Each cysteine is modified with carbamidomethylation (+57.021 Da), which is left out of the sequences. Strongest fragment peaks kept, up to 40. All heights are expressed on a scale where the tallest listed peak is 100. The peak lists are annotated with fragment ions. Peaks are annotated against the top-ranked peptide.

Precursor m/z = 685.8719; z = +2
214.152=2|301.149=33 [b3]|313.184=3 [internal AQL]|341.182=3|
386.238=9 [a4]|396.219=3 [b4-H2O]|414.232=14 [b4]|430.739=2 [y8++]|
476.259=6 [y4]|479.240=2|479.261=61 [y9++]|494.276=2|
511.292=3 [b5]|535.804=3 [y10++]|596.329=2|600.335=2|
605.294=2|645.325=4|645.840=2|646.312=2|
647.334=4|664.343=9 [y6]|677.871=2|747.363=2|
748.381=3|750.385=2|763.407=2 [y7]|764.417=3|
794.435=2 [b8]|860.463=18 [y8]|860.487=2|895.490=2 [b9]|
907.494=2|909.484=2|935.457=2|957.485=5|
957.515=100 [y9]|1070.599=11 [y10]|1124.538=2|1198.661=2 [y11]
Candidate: TAQLPPVSTPGFR [99%]
Mods: none | Error: -4.5 ppm | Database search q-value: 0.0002 | Neutral mass: 1369.729 Da | Stretches of unproven order: T1-A2, P10-R13

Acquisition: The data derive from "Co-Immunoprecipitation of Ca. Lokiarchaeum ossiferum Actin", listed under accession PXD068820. The sample was prepared from Candidatus Lokiarchaeum ossiferum. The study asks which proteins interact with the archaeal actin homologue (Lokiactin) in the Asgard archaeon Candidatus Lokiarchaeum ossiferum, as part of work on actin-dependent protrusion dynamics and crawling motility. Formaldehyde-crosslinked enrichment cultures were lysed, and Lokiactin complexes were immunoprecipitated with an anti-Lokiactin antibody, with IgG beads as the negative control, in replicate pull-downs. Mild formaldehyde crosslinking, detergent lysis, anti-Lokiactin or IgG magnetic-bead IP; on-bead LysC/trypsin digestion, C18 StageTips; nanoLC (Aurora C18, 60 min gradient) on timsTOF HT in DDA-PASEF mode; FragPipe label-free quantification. Conditions of this sample: material: formaldehyde-crosslinked cell lysate; treatment: anti-Lokiactin antibody pull-down; extract: immunoprecipitation, on-bead digest. The proteins had been digested by trypsin. The spectra were recorded on timsTOF HT.